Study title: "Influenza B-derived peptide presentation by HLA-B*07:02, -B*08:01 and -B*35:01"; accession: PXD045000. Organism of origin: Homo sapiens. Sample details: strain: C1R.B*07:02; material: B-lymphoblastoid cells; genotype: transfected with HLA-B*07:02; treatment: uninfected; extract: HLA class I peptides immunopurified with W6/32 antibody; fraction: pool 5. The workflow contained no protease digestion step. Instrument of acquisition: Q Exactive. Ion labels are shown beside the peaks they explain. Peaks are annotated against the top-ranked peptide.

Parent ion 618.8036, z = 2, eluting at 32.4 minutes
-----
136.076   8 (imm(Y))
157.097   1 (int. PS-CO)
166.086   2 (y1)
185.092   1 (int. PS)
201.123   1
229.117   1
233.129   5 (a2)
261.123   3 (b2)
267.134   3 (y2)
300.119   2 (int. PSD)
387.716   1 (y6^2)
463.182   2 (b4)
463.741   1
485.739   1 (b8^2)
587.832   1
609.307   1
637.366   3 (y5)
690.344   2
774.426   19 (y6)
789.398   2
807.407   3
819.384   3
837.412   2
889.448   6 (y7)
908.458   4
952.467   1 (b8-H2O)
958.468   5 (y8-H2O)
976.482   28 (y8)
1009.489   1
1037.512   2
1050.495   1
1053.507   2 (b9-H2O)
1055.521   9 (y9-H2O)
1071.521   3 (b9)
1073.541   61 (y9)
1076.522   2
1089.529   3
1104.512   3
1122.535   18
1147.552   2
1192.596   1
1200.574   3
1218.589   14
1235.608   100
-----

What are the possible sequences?
  YPSDHRITTF - 99%

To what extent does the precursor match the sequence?
Compared with the calculated m/z (618.8040), the error amounts to -0.7 ppm.

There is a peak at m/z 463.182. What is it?
The ion at m/z 463.182 is b4, corresponding to the first 4 residues (YPSD), charge 1+.

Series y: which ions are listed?
y1, y2, y5, y6, y7, y8 and y9.

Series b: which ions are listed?
b2, b4, b8 and b9.